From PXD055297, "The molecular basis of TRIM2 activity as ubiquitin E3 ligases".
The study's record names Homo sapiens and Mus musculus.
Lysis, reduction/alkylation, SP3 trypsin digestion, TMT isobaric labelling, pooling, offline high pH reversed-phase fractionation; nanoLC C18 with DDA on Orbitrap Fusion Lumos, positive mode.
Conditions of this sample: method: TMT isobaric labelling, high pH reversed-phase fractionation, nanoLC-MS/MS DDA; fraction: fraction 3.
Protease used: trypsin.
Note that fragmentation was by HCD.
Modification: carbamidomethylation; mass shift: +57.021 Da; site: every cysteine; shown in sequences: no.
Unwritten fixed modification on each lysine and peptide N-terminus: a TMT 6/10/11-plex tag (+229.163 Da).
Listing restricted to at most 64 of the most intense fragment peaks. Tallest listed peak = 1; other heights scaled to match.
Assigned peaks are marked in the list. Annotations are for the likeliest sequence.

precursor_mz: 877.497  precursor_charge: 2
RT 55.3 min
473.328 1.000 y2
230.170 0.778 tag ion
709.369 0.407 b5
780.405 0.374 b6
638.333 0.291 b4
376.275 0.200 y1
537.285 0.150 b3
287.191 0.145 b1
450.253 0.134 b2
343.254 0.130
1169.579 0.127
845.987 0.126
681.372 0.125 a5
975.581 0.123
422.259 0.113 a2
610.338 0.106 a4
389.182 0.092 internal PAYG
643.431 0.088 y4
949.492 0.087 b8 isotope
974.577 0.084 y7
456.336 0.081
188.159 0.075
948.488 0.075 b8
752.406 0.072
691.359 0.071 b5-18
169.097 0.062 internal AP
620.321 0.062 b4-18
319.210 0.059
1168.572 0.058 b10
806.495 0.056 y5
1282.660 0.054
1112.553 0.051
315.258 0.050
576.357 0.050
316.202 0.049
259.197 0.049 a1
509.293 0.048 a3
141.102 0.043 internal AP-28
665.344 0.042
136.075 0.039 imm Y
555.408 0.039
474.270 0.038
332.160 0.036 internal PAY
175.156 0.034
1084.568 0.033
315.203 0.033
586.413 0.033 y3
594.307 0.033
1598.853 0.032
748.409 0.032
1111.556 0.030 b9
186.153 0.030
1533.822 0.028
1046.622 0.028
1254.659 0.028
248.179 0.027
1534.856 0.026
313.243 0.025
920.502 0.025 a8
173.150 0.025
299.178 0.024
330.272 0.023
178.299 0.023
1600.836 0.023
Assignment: GYSTAAPAYGLPK
Certainty: 99%
Formula: C76[13C]8H130N16[15N]2O22
Calculated monoisotopic mass: 1752.9816 Da
Measured neutral mass: 1752.979 Da
Order taken from the database: P7-A8